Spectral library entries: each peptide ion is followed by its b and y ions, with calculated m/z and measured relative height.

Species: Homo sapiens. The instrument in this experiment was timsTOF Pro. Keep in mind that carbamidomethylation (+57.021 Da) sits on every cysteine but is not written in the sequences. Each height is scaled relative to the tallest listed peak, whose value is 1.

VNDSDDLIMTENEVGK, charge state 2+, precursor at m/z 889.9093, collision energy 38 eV
-----
329.15=0.439 <b3>
416.18=0.344 <b4>
432.25=0.706 <y4>
531.20=0.240 <b5>
546.29=0.643 <y5>
646.23=0.557 <b6>
675.33=0.104 <y6>
759.32=0.253 <b7>
776.38=0.385 <y7>
872.40=0.145 <b8>
907.42=1.000 <y8>
1020.50=0.186 <y9>
1104.49=0.240 <b10>
1133.59=0.317 <y10>
1248.61=0.167 <y11>
1450.67=0.091 <y13>
1565.70=0.213 <y14>
1575.68=0.335 <b14>
-----

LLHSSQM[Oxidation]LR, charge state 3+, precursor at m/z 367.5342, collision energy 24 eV
-----
288.20=0.491 <y2>
333.68=0.730 <b6^2+>
364.23=0.301 <b3>
407.20=0.386 <b7^2+>
435.24=0.313 <y3>
437.71=0.963 <y7^2+>
451.27=0.386 <b4>
494.26=1.000 <y8^2+>
538.30=0.693 <b5>
563.30=0.454 <y4>
666.36=0.270 <b6>
737.36=0.270 <y6>
874.42=0.411 <y7>
-----

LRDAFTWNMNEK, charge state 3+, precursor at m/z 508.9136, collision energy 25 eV
-----
385.22=0.582 <b3>
445.73=1.000 <b7^2+>
456.26=0.264 <b4>
521.24=0.403 <y4>
603.32=0.574 <b5>
635.28=0.465 <y5>
704.37=0.628 <b6>
-----

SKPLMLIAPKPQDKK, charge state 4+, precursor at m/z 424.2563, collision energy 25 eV
-----
216.13=0.355 <b2>
275.21=0.355 <y2>
313.19=0.455 <b3>
372.22=0.680 <y6^2+>
390.23=0.351 <y3>
420.75=0.428 <y7^2+>
426.27=0.303 <b4>
456.27=0.511 <y8^2+>
557.31=0.251 <b5>
569.35=0.424 <y10^2+>
615.35=1.000 <y5>
670.40=0.212 <b6>
743.44=0.394 <y6>
840.49=0.364 <y7>
911.53=0.225 <y8>
-----

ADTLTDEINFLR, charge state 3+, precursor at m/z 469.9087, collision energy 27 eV
-----
288.12=0.723 <b3>
435.27=0.649 <y3>
502.25=0.287 <b5>
504.26=1.000 <y8^2+>
549.31=0.585 <y4>
617.28=0.553 <b6>
662.40=0.989 <y5>
746.32=0.713 <b7>
791.44=0.553 <y6>
906.47=0.734 <y7>
-----

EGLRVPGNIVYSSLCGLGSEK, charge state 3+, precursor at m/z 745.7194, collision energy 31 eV
-----
276.16=0.383 <y2>
412.22=0.559 <b8^2+>
468.77=0.597 <b9^2+>
518.30=1.000 <b10^2+>
519.25=0.487 <y10^2+>
555.32=0.520 <b5>
600.78=0.604 <y11^2+>
643.35=0.571 <b12^2+>
686.86=0.455 <b13^2+>
709.40=0.461 <b7>
743.41=0.474 <b14^2+>
750.35=0.455 <y7>
823.42=0.422 <b15^2+>
823.44=0.175 <b8>
851.93=0.318 <b16^2+>
936.53=0.760 <b9>
950.46=0.442 <y9>
1037.49=0.318 <y10>
1200.56=0.649 <y11>
1285.69=0.214 <b12>
-----

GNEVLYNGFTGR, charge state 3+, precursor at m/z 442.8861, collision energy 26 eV
-----
301.11=0.829 <b3>
400.18=0.543 <b4>
537.28=0.800 <y5>
651.32=1.000 <y6>
814.38=0.552 <y7>
-----

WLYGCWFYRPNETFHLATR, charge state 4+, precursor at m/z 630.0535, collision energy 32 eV
-----
299.18=0.716 <y5^2+>
300.17=0.414 <b2>
347.20=0.210 <y3>
423.24=0.858 <y7^2+>
460.29=0.747 <y4>
463.23=0.673 <b3>
544.78=0.525 <y9^2+>
593.30=0.284 <y10^2+>
597.35=0.549 <y5>
671.35=0.759 <y11^2+>
744.42=0.364 <y6>
752.89=1.000 <y12^2+>
826.42=0.401 <y13^2+>
845.46=0.420 <y7>
887.40=0.142 <b13^2+>
919.46=0.161 <y14^2+>
974.51=0.062 <y8>
1027.99=0.401 <y16^2+>
1029.46=0.407 <b15^2+>
1109.52=0.494 <y17^2+>
1185.60=0.290 <y10>
-----